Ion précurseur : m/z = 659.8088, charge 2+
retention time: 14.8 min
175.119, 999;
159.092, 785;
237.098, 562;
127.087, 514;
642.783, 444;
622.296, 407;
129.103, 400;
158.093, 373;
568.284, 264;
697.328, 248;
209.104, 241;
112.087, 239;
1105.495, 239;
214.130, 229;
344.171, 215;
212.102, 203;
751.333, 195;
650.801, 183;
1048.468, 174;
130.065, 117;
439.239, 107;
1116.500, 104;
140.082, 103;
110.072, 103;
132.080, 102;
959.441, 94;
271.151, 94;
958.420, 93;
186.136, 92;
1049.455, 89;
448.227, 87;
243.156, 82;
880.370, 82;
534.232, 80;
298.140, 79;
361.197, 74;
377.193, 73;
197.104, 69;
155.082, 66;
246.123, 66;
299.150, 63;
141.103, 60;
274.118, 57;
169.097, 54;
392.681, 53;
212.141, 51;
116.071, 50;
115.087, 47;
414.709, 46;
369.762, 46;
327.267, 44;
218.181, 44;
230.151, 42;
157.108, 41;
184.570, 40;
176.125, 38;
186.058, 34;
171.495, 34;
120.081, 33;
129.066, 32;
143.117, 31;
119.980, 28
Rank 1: (cam)-RGPAEESSSWR 0.90
Modifications: carbamidomethylation on the N-terminus | Share of listed intensity explained: 65% | Protein match: Eukaryotic translation initiation factor 3 subunit A (EIF3A, Q14152) | Location: 1250-1260 | Taxon: Homo sapiens | Observed mass: 1317.603 Da | Order not fixed by the main ion series: P3-A4
Fragment annotation:
175.119, 999 [y1];
159.092, 785 [W immonium];
237.098, 562 [?];
127.087, 514 [internal GP-CO];
642.783, 444 [?];
622.296, 407 [y5];
129.103, 400 [?];
158.093, 373 [y1-NH3];
568.284, 264 [b5];
697.328, 248 [b6];
209.104, 241 [?];
112.087, 239 [R-NH3 immonium];
1105.495, 239 [y10];
214.130, 229 [b1];
344.171, 215 [y2-NH3];
212.102, 203 [?];
751.333, 195 [y6];
650.801, 183 [p-H2O++];
1048.468, 174 [y9];
130.065, 117 [?];
439.239, 107 [b4];
1116.500, 104 [?];
140.082, 103 [?];
110.072, 103 [?];
132.080, 102 [?];
959.441, 94 [?];
271.151, 94 [b2];
958.420, 93 [b9];
186.136, 92 [a1];
1049.455, 89 [?];
448.227, 87 [y3];
243.156, 82 [a2];
880.370, 82 [y7];
534.232, 80 [?];
298.140, 79 [internal PAE];
361.197, 74 [y2];
377.193, 73 [?];
197.104, 69 [?];
155.082, 66 [internal GP];
246.123, 66 [internal SW-CO];
299.150, 63 [?];
141.103, 60 [internal PA-CO];
274.118, 57 [internal SW];
169.097, 54 [internal PA];
392.681, 53 [b7++];
212.141, 51 [?];
116.071, 50 [?];
115.087, 47 [?];
414.709, 46 [?];
369.762, 46 [?];
327.267, 44 [?];
218.181, 44 [?];
230.151, 42 [?];
157.108, 41 [y1-H2O];
184.570, 40 [?];
176.125, 38 [y1 13C];
186.058, 34 [?];
171.495, 34 [?];
120.081, 33 [?];
129.066, 32 [?];
143.117, 31 [?];
119.980, 28 [?]

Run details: Taxon: Homo sapiens. The enzyme used for digestion was trypsin. For these measurements the instrument was Q Exactive and fragmentation was done by HCD.